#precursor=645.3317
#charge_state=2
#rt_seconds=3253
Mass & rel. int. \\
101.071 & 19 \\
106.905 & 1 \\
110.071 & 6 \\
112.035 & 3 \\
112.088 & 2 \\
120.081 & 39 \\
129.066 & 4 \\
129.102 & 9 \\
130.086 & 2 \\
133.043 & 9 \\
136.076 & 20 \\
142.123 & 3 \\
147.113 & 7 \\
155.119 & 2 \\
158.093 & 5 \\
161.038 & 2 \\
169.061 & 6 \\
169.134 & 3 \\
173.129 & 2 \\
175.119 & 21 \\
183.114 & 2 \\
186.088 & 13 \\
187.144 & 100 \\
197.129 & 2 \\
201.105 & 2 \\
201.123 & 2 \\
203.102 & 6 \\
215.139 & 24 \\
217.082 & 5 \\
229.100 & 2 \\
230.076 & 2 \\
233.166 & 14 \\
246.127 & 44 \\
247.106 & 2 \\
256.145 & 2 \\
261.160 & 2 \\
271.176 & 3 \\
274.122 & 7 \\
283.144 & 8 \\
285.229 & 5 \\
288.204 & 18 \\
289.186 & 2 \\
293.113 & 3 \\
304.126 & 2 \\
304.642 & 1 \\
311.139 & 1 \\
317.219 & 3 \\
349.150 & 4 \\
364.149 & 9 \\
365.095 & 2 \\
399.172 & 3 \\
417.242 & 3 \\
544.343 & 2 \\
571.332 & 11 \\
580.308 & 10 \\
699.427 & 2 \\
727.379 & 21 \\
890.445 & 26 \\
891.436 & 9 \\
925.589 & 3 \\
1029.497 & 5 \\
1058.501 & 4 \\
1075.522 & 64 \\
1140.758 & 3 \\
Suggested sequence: TLGQYFYELR (confident, 99%)
Modified residues: none; Molecular formula: C61H88N14O17; Monoisotopic mass: 1288.6452 Da; Error: +2.8 ppm; Cleavages seen: 7 of 9; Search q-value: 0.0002; Protein match: CRISPR-associated endonuclease Cas9 (csn1, S6A330); Position in protein: 199-208; Neutral mass: 1288.649 Da; Order not fixed by the main ion series: T1-L2, G3-Q4
Assignments: 175.119 = y1, 288.204 = y2, 417.242 = y3, 580.308 = y4, 727.379 = y5, 890.445 = y6, 1075.522 = y8, 215.139 = b2, 158.093 = y1-NH3, 271.176 = y2-NH3, 1058.501 = y8-NH3, 197.129 = b2-H2O, 187.144 = a2, 186.088 = int GQ, 283.144 = int YF-CO, 293.113 = int YE, 311.139 = int YF, 349.150 = int GQY, 101.071 = immonium Q, 112.088 = immonium R-NH3, 120.081 = immonium F, 136.076 = immonium Y

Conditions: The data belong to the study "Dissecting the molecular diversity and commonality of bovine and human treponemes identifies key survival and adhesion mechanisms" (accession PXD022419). Experimental condition: organism: Treponema pedis; material: cell pellet. The digesting enzyme was trypsin. The mass spectrometer was Q Exactive.